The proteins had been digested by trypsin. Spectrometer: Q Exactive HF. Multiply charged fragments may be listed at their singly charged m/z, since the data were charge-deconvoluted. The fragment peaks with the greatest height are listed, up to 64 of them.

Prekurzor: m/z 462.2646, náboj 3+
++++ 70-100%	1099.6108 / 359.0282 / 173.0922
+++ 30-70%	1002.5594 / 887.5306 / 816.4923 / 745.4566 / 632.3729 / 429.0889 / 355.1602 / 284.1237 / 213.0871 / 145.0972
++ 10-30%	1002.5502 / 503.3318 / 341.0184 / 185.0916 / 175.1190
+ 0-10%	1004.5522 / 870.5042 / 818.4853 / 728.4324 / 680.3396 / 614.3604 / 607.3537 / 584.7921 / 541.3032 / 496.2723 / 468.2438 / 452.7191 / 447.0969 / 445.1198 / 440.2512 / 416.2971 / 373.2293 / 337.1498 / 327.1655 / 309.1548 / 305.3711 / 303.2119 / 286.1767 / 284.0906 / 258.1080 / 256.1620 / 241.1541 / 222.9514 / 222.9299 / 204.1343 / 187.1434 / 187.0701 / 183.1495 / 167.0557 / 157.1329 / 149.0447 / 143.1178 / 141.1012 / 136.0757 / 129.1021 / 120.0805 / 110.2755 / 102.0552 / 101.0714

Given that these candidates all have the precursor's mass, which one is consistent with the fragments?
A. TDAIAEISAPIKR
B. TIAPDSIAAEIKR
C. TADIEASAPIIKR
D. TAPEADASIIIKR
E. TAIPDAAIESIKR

Answer: E, TAIPDAAIESIKR. Totals of matched b and y ions: 3 for A, 7 for B, 4 for C, 4 for D and 13 for E.

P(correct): 99%
What each peak is:
173.0922 b2
1099.6108 y10
145.0972 a2
632.3729 y5
887.5306 y8
213.0871 PD internal
745.4566 y6
284.1237 PDA internal
355.1602 PDAA internal
1002.5594 y9
816.4923 y7
503.3318 y4
175.1190 y1
185.0916 PD-CO internal
416.2971 y3
286.1767 b3
468.2438 PDAAI internal
303.2119 y2
258.1080 DAA internal
373.2293 y6^2
102.0552 imm(E)
541.3032 y10-H2O^2
614.3604 y5-H2O
187.0701 DA internal
728.4324 y6-NH3
870.5042 y8-NH3